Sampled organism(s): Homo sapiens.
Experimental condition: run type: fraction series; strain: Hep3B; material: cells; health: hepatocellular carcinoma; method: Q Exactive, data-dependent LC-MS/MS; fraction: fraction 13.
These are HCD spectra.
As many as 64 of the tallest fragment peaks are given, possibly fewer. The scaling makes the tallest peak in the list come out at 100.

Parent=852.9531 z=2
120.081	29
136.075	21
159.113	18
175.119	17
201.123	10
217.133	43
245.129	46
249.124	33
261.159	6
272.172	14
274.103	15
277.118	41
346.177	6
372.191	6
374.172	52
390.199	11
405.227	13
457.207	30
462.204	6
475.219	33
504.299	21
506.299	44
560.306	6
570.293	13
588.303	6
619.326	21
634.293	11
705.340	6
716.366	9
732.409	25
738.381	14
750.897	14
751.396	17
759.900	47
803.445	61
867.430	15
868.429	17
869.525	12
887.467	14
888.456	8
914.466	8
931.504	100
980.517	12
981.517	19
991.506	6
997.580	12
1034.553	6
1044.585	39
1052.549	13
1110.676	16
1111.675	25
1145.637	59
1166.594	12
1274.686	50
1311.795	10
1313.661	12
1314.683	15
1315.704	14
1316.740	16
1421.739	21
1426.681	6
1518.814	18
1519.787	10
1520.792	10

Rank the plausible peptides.
1) SVPFETIQALDVVMR	0.99

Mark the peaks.
F immonium (120.081) | a2 (159.113) | y1 (175.119) | int PF-28 (217.133) | int PF (245.129) | int FE-28 (249.124) | int FE (277.118) | int PFE (374.172) | y3 (405.227) | int PFET (475.219) | y4 (504.299) | int PFETI (588.303) | y5 (619.326) | int PFETIQ (716.366) | y6 (732.409) | y13-18^2 (750.897) | y13-17^2 (751.396) | y13^2 (759.900) | y7 (803.445) | y8-17 (914.466) | y8 (931.504) | y9 (1044.585) | y10 (1145.637) | y11 (1274.686) | y12 (1421.739) | y13 (1518.814)

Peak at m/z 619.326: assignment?
The ion y5 gives the peak at m/z 619.326; it corresponds to the last 5 residues (DVVMR), charge 1+.

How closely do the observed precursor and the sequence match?
Computed m/z 852.9531, giving 0.0 ppm error.

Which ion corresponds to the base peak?
The peak at m/z 931.504 belongs to y8, i.e. the last 8 residues (QALDVVMR), charge 1+.

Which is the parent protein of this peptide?
Protein argonaute-2 (AGO2, Q9UKV8), residues 153 to 167.